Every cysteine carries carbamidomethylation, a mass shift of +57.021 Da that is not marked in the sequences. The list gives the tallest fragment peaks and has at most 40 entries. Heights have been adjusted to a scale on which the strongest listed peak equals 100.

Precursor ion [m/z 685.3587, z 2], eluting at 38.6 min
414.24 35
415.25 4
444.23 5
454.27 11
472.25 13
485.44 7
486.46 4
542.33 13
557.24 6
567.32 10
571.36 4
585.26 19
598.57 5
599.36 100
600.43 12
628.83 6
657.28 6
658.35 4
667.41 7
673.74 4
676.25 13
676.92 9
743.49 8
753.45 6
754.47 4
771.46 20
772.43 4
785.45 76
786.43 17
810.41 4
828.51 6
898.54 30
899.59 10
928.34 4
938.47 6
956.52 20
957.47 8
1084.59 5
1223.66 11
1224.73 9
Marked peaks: 414.24 -> y4+ | 485.44 -> y5+ +A | 542.33 -> y6+ +G | 599.36 -> y7+ +G | 785.45 -> y8+ +W | 898.54 -> y9+ +L | 1084.59 -> y11+ +GE | 628.83 -> y13++ +GD | 472.25 -> b5+ | 585.26 -> b6+ +L | 771.46 -> b7+ +W | 828.51 -> b8+ +G | 956.52 -> b10+ +GA | 1223.66 -> b13+ +PAV | 454.27 -> b5-H2O+ | 567.32 -> b6-H2O+ | 753.45 -> b7-H2O+ | 810.41 -> b8-H2O+ | 938.47 -> b10-H2O+ | 444.23 -> a5+ | 557.24 -> a6+ | 743.49 -> a7+ | 676.25 -> precursor-H2O++ | 415.25 -> y4+ isotope | 600.43 -> y7+ isotope | 772.43 -> b7+ isotope | 786.43 -> y8+ isotope | 899.59 -> y9+ isotope | 957.47 -> b10+ isotope | 1224.73 -> b13+ isotope
Sequences that fit:
1) IGDGELWGGAPAVK	0.99
Modified residues: none
Formula: C62H96N16O19
Theoretical neutral mass: 1368.7038 Da
Share of listed intensity explained: 91%
Bonds covered: 9 of 13
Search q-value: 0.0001
Taxon: Trypanosoma brucei

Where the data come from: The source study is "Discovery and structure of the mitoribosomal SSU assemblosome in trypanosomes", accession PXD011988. The sample material stems from Trypanosoma brucei brucei TREU927. Digest: trypsin. Data were collected on LTQ Orbitrap Elite. Fragment tolerance: 0.5 m/z.